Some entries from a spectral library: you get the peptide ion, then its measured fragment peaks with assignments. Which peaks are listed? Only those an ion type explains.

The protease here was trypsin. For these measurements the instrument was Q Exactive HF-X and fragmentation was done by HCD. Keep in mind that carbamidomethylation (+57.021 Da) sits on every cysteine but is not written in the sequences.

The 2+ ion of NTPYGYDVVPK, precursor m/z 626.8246
244.169 <1000> y2
519.276 <698> y9 2+
188.106 <670> a2
1037.545 <511> y9
216.101 <387> b2
777.425 <367> y7
233.132 <367> internal PY-CO
940.489 <246> y8
695.312 <232> internal PYGYDV
596.241 <191> internal PYGYD
129.104 <180> y1-H2O
147.115 <156> y1
261.127 <155> internal PY
226.158 <123> y2-H2O
136.078 <93> Imm-Y
442.309 <86> y4
343.239 <83> y3
435.193 <79> internal GYDV
481.216 <76> internal PYGY
618.312 <75> prec-NH3 2+
318.148 <71> internal PYG
617.818 <65> prec-H2O 2+
557.335 <46> y5
130.088 <44> y1-NH3
720.402 <43> y6
892.393 <41> b8-H2O
Reliability: secure

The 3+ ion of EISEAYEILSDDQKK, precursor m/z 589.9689
215.142 <1000> a2
720.363 <692> y6
833.448 <628> y7
147.115 <531> y1
136.078 <475> Imm-Y
288.124 <368> internal SEA
655.344 <354> y11 2+
946.533 <321> y8
129.104 <317> y1-H2O
763.383 <283> y13 2+
102.057 <261> a1
364.155 <240> internal EAY
1075.579 <225> y9
130.088 <224> y1-NH3
312.160 <194> b3-H2O
225.126 <186> b2-H2O
101.073 <177> Imm-Q
619.827 <156> y10 2+
243.137 <155> b2
633.331 <147> y5
Reliability: secure

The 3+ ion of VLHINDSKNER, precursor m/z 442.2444
317.174 <1000> y5 2+
556.783 <965> y9 2+
110.073 <918> Imm-H
371.524 <898> y9 3+
418.211 <751> y3
185.168 <654> a2
251.154 <633> internal LH
862.417 <589> y7
223.159 <511> internal LH-CO
488.253 <468> y8 2+
480.226 <466> internal HIND
409.221 <450> y10 3+
175.122 <332> y1
350.223 <285> b3
975.498 <285> y8
692.376 <197> b6
613.327 <195> y10 2+
213.163 <182> b2
431.710 <178> y7 2+
216.138 <151> internal SK
633.338 <140> y5
548.269 <132> y9-NH3 2+
102.057 <131> Imm-E
Reliability: secure

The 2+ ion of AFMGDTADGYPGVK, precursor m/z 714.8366
400.261 <1000> y4
191.121 <903> a2
219.116 <827> b2
1079.515 <574> y11
120.083 <469> Imm-F
104.055 <370> Imm-M
620.349 <267> y6
735.378 <254> y7
1210.558 <254> y12
806.416 <253> y8
907.464 <235> y9
304.101 <175> internal MGD
1022.492 <141> y10
147.115 <112> y1
251.126 <87> internal FM-CO
129.104 <80> y1-H2O
254.154 <65> internal PGV
1061.504 <64> y11-H2O
189.072 <62> internal MG
563.330 <57> y5
136.078 <49> Imm-Y
405.148 <48> internal MGDT
596.778 <42> y12-H2O 2+
303.210 <41> y3
279.122 <41> internal FM
130.088 <40> y1-NH3
605.780 <39> y12 2+
407.181 <39> b4
155.084 <35> internal PG
350.160 <35> b3
451.171 <33> internal FMGD
382.250 <33> y4-H2O
274.106 <32> internal GDT
345.148 <29> internal GDTA
244.097 <28> internal ADG
217.085 <28> internal DT
173.095 <26> internal TA
1192.542 <26> y12-H2O
623.259 <25> b6
531.255 <24> y11-H2O 2+
Reliability: secure

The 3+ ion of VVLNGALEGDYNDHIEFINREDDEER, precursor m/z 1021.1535
199.147 <1000> b2
171.152 <828> a2
1133.508 <579> y18 2+
1198.031 <477> y19 2+
416.183 <386> y3-NH3
1254.569 <321> y20 2+
851.413 <321> y13 2+
1047.480 <240> y16 2+
433.212 <200> y3
304.166 <165> y2
1318.594 <156> y22 2+
175.122 <147> y1
1290.081 <138> y21 2+
548.237 <131> y4
312.233 <103> b3
1189.028 <103> y19-H2O 2+
1342.627 <93> b13-H2O
965.940 <90> y15 2+
Reliability: secure